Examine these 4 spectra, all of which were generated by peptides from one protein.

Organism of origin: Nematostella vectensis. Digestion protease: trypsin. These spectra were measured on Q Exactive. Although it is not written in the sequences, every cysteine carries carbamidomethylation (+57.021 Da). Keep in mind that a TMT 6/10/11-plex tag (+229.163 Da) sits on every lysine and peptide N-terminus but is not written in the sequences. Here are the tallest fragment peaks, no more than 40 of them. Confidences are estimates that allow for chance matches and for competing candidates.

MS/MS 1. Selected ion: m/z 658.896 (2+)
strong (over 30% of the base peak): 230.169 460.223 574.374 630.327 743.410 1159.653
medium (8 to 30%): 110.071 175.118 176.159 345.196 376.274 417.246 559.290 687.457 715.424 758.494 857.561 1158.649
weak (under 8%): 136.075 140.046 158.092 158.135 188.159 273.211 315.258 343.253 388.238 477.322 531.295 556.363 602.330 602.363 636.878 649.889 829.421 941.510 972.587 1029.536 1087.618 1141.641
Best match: DDVALPTK
Match probability: 0.99
Fragment assignments: 574.374 -> y3; 630.327 -> b4; 460.223 -> b2; 743.410 -> b5; 230.169 -> whole tag; 559.290 -> b3; 376.274 -> y1; 687.457 -> y4; 758.494 -> y5; 345.196 -> b1; 857.561 -> y6; 972.587 -> y7; 649.889 -> precursor-H2O++; 477.322 -> y2; 602.330 -> a4; 531.295 -> a3; 556.363 -> y3-H2O; 941.510 -> b7

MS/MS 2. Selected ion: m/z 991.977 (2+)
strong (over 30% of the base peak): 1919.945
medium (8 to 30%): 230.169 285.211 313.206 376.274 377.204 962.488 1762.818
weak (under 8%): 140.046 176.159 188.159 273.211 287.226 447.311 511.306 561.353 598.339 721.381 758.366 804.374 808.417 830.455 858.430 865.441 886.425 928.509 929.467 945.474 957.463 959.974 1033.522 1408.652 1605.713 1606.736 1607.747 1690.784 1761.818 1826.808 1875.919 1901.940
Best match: M[+15.9949]PTSCQAPGSCNAK
Match probability: 0.99
Fragment assignments: 230.169 -> whole tag; 962.488 -> y7; 377.204 -> b1; 376.274 -> y1; 957.463 -> b7-CH4SO; 886.425 -> b6-CH4SO; 959.974 -> precursor-CH4SO++; 1033.522 -> y8; 447.311 -> y2; 561.353 -> y3; 721.381 -> y4; 1606.736 -> y13; 758.366 -> b5-CH4SO; 1408.652 -> y11; 865.441 -> y6; 945.474 -> y7-NH3; 511.306 -> b3-CH4SO; 808.417 -> y5; 598.339 -> b4-CH4SO

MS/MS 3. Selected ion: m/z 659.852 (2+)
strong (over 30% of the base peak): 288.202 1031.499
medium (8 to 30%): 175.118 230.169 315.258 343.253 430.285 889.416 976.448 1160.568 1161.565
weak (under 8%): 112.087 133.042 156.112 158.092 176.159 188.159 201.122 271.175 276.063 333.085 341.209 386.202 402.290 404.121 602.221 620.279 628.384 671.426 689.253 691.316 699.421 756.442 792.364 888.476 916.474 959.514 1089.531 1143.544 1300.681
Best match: LSPTAGCDIR
Match probability: 0.99
Fragment assignments: 288.202 -> y2; 1031.499 -> b8; 230.169 -> whole tag; 175.118 -> y1; 343.253 -> b1; 430.285 -> b2; 976.448 -> y9; 315.258 -> a1; 889.416 -> y8; 628.384 -> b4; 699.421 -> b5; 271.175 -> y2-NH3; 402.290 -> a2; 756.442 -> b6; 158.092 -> y1-NH3; 602.221 -> PTAGCD internal; 916.474 -> b7; 333.085 -> GCD internal; 671.426 -> a5; 404.121 -> AGCD internal; 133.042 -> immonium C(cam); 691.316 -> y6; 888.476 -> a7; 276.063 -> CD internal; 112.087 -> immonium R-NH3; 792.364 -> y7; 620.279 -> y5; 386.202 -> y3-NH3

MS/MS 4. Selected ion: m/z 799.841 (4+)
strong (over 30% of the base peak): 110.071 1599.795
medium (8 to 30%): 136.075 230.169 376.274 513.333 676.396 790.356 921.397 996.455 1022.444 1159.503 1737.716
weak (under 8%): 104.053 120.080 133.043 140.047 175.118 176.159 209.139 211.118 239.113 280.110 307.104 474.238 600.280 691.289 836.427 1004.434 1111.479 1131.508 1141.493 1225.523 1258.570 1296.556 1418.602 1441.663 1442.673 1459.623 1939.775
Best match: EDGCVMTHVCFGDYANDCCYHK
Match probability: 0.99
Fragment assignments: 110.071 -> immonium H; 513.333 -> y2; 376.274 -> y1; 230.169 -> whole tag; 1022.444 -> b7; 136.075 -> immonium Y; 1159.503 -> b8; 790.356 -> b5; 676.396 -> y3; 921.397 -> b6; 1737.716 -> b13; 996.455 -> y5; 133.043 -> immonium C(cam); 1004.434 -> b7-H2O; 691.289 -> b4; 1131.508 -> a8; 836.427 -> y4; 1258.570 -> b9; 104.053 -> immonium M; 1225.523 -> y7; 1141.493 -> b8-H2O; 1296.556 -> y8; 1111.479 -> y6; 474.238 -> b2; 1459.623 -> y9; 1418.602 -> b10; 239.113 -> TH internal; 120.080 -> immonium F; 211.118 -> TH-CO internal

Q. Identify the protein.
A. Uncharacterized protein (NEMVEDRAFT_v1g213259, A7SJL2).

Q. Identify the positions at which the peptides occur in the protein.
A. DDVALPTK (553-560), MPTSCQAPGSCNAK (713-726), EDGCVMTHVCFGDYANDCCYHK (739-760), LSPTAGCDIR (776-785).

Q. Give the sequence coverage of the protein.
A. Residues covered: 54; residues in the protein: 790; coverage: 7%.